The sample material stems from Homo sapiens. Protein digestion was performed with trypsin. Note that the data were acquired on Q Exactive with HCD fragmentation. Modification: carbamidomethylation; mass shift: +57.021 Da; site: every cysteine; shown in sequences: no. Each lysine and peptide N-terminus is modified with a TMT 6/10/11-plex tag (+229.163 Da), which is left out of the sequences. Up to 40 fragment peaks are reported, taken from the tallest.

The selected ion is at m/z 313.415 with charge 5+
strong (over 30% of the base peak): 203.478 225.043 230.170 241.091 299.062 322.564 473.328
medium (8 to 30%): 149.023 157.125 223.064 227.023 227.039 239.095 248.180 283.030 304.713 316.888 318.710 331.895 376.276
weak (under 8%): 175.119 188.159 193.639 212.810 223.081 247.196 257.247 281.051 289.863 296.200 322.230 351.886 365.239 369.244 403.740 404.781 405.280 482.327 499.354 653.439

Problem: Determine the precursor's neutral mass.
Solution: (m/z − 1.00728) × 5 = 1562.039 Da.

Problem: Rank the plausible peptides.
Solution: RLHKPPK 0.99

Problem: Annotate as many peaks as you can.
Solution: b1++ 193.639, b3+++ 212.810, cleaved tag 230.170, b3++ 318.710, b4+++ 331.895, y1 376.276, y2 473.328, b2-NH3 482.327, b2 499.354

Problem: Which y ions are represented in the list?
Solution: y1 and y2.

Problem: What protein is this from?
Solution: Alpha-actinin-1 (ACTN1, P12814), residues 321 to 327.

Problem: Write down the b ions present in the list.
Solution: b1, b2, b3 and b4.

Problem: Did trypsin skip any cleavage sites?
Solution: After R1; 1 in total.